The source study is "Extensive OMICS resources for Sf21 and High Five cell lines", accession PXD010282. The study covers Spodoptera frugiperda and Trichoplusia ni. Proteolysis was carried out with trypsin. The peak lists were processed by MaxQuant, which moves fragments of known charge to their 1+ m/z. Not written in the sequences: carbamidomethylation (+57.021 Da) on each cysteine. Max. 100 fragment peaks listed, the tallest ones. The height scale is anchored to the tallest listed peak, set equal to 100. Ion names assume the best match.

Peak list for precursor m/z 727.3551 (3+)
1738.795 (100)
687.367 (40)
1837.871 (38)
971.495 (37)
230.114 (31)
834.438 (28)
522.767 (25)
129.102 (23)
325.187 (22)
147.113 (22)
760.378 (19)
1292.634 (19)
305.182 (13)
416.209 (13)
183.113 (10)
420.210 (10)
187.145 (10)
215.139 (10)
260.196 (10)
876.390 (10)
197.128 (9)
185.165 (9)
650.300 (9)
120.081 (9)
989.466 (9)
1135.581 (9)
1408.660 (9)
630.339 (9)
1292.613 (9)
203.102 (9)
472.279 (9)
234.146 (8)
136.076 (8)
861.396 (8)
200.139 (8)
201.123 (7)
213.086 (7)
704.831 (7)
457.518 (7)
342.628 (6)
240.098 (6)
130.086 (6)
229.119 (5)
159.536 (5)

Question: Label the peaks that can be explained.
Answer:
147.113 → y1
234.146 → y2
305.182 → y3
420.210 → y4
687.367 → y7
834.438 → y8
971.495 → y9
1292.634 → y12
1738.795 → y16
1837.871 → y17
215.139 → b2
129.102 → y1-H2O
130.086 → y1-NH3
861.396 → y16-NH3^2
197.128 → b2-H2O
325.187 → b3-H2O
187.145 → a2
183.113 → int. VT-H2O
201.123 → int. VT
203.102 → int. TT
229.119 → int. LD
230.114 → int. TQ
120.081 → immonium F
136.076 → immonium Y

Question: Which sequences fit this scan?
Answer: LTQVTTEDGTYHFGPLDASK (0.99)

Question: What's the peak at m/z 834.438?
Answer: The signal at m/z 834.438 is annotated y8: the last 8 residues (FGPLDASK), charge 1+.

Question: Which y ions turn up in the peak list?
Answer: y1, y2, y3, y4, y7, y8, y9, y12, y16 and y17.